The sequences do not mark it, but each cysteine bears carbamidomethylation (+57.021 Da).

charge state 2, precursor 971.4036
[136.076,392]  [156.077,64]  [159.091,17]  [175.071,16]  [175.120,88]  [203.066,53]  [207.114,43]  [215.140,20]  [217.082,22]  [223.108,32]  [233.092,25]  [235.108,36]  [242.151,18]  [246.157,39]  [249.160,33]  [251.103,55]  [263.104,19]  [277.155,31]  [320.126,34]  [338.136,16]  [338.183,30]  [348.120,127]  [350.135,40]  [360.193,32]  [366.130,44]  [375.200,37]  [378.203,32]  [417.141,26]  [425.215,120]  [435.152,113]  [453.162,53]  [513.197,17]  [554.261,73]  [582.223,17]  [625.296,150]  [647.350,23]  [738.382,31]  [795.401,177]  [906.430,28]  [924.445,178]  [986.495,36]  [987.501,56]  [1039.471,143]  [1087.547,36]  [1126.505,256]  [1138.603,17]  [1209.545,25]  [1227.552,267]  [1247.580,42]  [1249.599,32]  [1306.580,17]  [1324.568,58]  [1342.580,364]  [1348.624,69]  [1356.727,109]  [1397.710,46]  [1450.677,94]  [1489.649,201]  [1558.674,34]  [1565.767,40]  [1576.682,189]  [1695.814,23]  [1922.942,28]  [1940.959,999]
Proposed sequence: DSYSFDTSDEGLAESYR, 99%
Formula: C82H116N20O35
Precursor mass error: +0.7 ppm
Explained intensity: 64%
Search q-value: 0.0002
From protein: Proline--tRNA ligase (proS1, A0ABY3YXE9)
Protein positions: 163-179
Protein's organism: Streptomyces rimosus
Observed mass: 1940.793 Da
What each peak is:
| m/z | ion |
|---|---|
| 136.076 | Imm-Y |
| 175.071 | a2 |
| 175.120 | y1 |
| 203.066 | b2 |
| 207.114 | int SF-CO |
| 217.082 | int DT |
| 223.108 | int SY-CO |
| 233.092 | int SY-H2O |
| 235.108 | int SF |
| 242.151 | int GLA |
| 251.103 | int SY |
| 263.104 | int FD |
| 338.136 | a3 |
| 338.183 | y2 |
| 348.120 | b3-H2O |
| 350.135 | int SFD |
| 366.130 | b3 |
| 425.215 | y3 |
| 435.152 | b4-H2O |
| 453.162 | b4 |
| 513.197 | int YSFD |
| 554.261 | y4 |
| 582.223 | b5-H2O |
| 625.296 | y5 |
| 738.382 | y6 |
| 795.401 | y7 |
| 906.430 | y8-H2O |
| 924.445 | y8 |
| 1039.471 | y9 |
| 1126.505 | y10 |
| 1209.545 | y11-H2O |
| 1227.552 | y11 |
| 1324.568 | y12-H2O |
| 1342.580 | y12 |
| 1489.649 | y13 |
| 1558.674 | y14-H2O |
| 1576.682 | y14 |

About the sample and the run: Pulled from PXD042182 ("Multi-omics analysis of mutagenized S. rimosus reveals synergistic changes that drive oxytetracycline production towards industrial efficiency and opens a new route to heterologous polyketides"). Source organism: Streptomyces rimosus subsp. rimosus. Experimental condition: material: cells. Cleaved with trypsin. Which instrument? Q Exactive HF. Note that fragments of known charge are reported as if singly charged.